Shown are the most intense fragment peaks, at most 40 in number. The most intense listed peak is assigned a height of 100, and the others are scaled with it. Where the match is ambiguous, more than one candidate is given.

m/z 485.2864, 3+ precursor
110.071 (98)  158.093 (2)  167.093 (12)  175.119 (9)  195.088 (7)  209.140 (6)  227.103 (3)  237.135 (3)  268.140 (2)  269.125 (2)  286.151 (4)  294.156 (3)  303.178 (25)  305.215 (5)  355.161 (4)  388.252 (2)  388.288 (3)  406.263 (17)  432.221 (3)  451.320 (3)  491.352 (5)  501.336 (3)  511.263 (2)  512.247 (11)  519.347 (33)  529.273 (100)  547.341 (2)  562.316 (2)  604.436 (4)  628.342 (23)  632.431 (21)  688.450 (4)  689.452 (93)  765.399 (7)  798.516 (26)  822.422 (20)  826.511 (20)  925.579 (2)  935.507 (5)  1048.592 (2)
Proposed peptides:
1. (tmtpro)-TLIGHVPEQR | 99%
Modified residues: a TMTpro tag on the N-terminus
Elemental formula: C58[13C]7H109N17[15N]2O18
Calculated monoisotopic mass: 1452.8374 Da
Precursor error: +0.0 ppm
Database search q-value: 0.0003
Order not fixed by the main ion series: none
Fragment annotation: 110.07 Imm-H, 158.09 y1-NH3, 167.09 internal GH-CO, 175.12 y1, 195.09 internal GH, 209.14 internal HV-CO, 227.10 internal PE, 237.14 internal HV, 286.15 y2-NH3, 294.16 internal GHV, 303.18 y2, 305.22 intact tag, 355.16 internal PEQ, 406.26 b1, 432.22 y3, 491.35 a2, 501.34 b2-H2O, 511.26 y4-H2O, 512.25 y4-NH3, 519.35 b2, 529.27 y4, 604.44 a3, 628.34 y5, 632.43 b3, 689.45 b4, 765.40 y6, 798.52 a5, 822.42 y7, 826.51 b5, 925.58 b6, 935.51 y8, 1048.59 y9

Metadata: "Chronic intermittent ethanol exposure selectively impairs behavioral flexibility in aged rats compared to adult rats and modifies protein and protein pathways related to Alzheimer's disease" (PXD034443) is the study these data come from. The biological source of the sample is Rattus norvegicus. Sample conditions: material: hippocampus; time: young adult (8 weeks old at start); tmt mix: ethanol gavage and water gavage rats; fraction: 4. Proteins were proteolysed with trypsin. Measurements were performed with Q Exactive HF as the instrument.